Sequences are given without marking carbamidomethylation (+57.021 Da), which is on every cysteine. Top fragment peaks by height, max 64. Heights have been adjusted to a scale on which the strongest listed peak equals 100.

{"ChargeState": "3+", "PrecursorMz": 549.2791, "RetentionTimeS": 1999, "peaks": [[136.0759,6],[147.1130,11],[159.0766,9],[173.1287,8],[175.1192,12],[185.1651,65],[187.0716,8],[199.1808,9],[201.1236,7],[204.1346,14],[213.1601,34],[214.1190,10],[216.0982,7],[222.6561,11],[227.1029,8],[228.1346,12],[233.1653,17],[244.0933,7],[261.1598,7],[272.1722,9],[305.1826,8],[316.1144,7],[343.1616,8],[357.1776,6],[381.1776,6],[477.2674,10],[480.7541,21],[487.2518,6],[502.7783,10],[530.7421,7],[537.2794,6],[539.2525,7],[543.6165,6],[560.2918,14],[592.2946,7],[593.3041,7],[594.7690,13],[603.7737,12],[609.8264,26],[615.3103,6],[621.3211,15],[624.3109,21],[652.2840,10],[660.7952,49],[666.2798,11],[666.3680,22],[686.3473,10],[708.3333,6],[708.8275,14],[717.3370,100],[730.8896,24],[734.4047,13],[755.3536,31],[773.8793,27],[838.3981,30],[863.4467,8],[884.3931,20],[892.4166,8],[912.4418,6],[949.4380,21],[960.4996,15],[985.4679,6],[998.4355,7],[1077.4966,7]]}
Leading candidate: VLLNEQGHYDATTGK - 0.99
Mods: none; Chemical formula: C71H112N20O25; Calculated monoisotopic mass: 1644.8107 Da; Precursor error: +2.9 ppm; Precursor neutral mass: 1644.815 Da; Order not shown by the fragments: A11-T12
What each peak is: imm Y at 136.08; y1 at 147.11; int TG at 159.08; a2 at 185.17; int DA at 187.07; y2 at 204.13; b2 at 213.16; int NE-CO at 216.10; int LN at 228.13; int NE at 244.09; y3 at 305.18; int LNE at 357.18; y5 at 477.27; y10-NH3^2 at 530.74; y10^2 at 539.25; y6 at 592.29; y11-H2O^2 at 594.77; y11^2 at 603.77; y12-NH3^2 at 652.28; y12^2 at 660.80; y13-H2O^2 at 708.33; y13-NH3^2 at 708.83; y13^2 at 717.34; y7 at 755.35; y14^2 at 773.88; y8 at 892.42; y9 at 949.44; y10 at 1077.50
Probable second peptide in the scan: VNEMSSFQR/2 at m/z 549.26, with y1 at 175.12; b2 at 214.12; b3 at 343.16; y4 at 537.28; y5 at 624.31; y7 at 884.39; y8 at 998.44

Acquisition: The sample material stems from Cricetulus griseus. Sample conditions: strain: CHO-K1GS (non-antibody producing); material: cell pellet; medium: CD FortiCHO with 4 mM L-glutamine; treatment: cycloheximide before harvest; dose: 100 µg/ml for 5 min; time: 96 h (exponential phase). Protease: trypsin. The mass spectrometer used was Orbitrap Eclipse, with HCD as the fragmentation method.